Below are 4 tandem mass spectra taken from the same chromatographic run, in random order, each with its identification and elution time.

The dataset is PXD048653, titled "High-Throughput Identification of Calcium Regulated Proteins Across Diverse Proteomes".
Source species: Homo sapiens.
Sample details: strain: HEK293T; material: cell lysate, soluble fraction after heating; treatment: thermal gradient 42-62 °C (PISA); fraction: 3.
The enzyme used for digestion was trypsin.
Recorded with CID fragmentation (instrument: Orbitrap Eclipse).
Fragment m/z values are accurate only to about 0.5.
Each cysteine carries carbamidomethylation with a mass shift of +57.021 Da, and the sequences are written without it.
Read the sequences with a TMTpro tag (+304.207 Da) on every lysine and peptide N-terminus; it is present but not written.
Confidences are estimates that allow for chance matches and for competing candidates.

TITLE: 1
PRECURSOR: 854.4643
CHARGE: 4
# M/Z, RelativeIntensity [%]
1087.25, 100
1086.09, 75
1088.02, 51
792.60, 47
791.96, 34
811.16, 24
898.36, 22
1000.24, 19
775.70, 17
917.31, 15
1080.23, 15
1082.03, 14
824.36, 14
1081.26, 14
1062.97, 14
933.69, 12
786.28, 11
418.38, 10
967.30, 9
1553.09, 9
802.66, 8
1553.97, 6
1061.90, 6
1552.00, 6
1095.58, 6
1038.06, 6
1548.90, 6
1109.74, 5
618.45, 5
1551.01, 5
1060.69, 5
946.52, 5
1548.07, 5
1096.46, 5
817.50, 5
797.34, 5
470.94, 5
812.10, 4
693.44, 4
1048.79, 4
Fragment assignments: {"470.94": "y8^2", "791.96": "y15^2", "898.36": "y17^2", "933.69": "y18^2", "967.30": "y25^3", "1000.24": "y26^3", "418.38": "b1", "618.45": "b3", "817.50": "b5", "946.52": "b6", "1060.69": "b7", "775.70": "b9^2", "811.16": "b10^2", "917.31": "b12^2", "1048.79": "b25^3", "693.44": "y6-17", "824.36": "y7-17"}
Peptide call: IVTAQENGKAPDGQTVAGEVMGPQRPR
How sure: 99%
Elution time: 65.0 minutes

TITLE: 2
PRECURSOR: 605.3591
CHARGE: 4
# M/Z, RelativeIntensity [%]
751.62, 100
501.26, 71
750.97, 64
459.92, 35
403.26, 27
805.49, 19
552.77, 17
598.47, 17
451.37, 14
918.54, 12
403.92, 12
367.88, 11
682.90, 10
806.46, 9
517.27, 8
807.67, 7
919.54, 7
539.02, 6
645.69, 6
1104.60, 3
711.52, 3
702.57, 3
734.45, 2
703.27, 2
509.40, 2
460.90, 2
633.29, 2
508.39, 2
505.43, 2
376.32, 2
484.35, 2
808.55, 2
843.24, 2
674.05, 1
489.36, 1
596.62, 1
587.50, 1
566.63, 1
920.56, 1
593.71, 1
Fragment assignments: {"645.69": "y8^2", "702.57": "y10^2", "750.97": "y11^2", "501.26": "y11^3", "539.02": "y12^3", "734.45": "b4", "367.88": "b4^2", "805.49": "b5", "403.26": "b5^2", "918.54": "b6", "459.92": "b6^2", "806.46": "b5 13C", "919.54": "b6 13C"}
Peptide call: ALNMAIPGGPKFEPLVR
How sure: 99%
Elution time: 131.5 minutes

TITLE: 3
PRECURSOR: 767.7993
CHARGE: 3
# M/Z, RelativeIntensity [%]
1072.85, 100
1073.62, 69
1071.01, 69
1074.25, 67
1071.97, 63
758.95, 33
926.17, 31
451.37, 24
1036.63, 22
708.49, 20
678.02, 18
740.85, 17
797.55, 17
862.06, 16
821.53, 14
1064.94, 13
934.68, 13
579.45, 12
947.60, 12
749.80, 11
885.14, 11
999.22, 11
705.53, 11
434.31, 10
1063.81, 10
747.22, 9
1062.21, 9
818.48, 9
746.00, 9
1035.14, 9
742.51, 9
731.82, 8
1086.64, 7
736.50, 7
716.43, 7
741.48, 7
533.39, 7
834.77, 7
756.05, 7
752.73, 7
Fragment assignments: {"451.37": "y1", "579.45": "y2", "708.49": "y3", "821.53": "y4", "678.02": "y6^2", "742.51": "y7^2", "834.77": "y9^2", "885.14": "y10^2", "934.68": "y11^2", "434.31": "b1", "533.39": "b2", "705.53": "b4", "818.48": "b5", "947.60": "b6", "740.85": "b8^2", "797.55": "b9^2", "862.06": "b10^2", "926.17": "b11^2"}
Peptide call: EVTAIETKLEQK
How sure: 99%
Elution time: 107.9 minutes

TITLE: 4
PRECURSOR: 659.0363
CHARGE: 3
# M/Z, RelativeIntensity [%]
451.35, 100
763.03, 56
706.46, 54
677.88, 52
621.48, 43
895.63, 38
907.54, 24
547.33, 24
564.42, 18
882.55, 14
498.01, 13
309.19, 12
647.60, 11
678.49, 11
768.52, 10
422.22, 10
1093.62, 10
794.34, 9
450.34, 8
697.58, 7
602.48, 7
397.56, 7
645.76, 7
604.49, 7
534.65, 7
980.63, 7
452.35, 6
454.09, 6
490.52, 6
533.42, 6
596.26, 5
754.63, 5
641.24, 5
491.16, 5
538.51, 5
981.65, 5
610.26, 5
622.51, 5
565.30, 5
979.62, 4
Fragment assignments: {"451.35": "y1", "564.42": "y2", "621.48": "y3", "768.52": "y4", "882.55": "y5", "647.60": "b4", "794.34": "b5", "907.54": "b6", "1093.62": "b7", "547.33": "b7^2", "677.88": "b9^2", "706.46": "b10^2", "763.03": "b11^2", "538.51": "b7-18^2", "697.58": "b10-18^2", "452.35": "y1 13C", "565.30": "y2 13C", "622.51": "y3 13C"}
Peptide call: GGDIM[Oxidation]LWNFGIK
How sure: 99%
Elution time: 148.4 minutes